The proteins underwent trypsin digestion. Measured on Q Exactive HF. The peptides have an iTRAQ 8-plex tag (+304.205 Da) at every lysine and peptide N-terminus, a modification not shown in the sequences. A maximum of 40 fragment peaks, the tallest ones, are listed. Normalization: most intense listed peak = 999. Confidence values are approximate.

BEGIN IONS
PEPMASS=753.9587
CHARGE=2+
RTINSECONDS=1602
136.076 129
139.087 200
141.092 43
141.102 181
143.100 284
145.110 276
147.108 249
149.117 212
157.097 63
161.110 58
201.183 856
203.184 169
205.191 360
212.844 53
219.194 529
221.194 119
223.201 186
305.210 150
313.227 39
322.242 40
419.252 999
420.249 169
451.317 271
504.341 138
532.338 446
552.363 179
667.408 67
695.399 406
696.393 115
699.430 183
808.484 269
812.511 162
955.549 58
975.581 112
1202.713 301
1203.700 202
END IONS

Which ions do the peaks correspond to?
451.317: y(1) +K; 552.363: y(2) +T; 699.430: y(3) +F; 812.511: y(4) +L; 975.581: y(5) +Y; 419.252: b(1) +N; 532.338: b(2) +I; 695.399: b(3) +Y; 808.484: b(4) +L; 955.549: b(5) +F; 504.341: a(2); 667.408: a(3); 136.076: imm. Y; 305.210: tag ion

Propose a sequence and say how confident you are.
NIYLFTK
Certainty: 99%

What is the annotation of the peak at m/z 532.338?
Ion: b(2). m/z: 532.338. Corresponds to the first 2 residues (NI), charge 1+.

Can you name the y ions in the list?
y1, y2, y3, y4 and y5.

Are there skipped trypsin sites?
None present.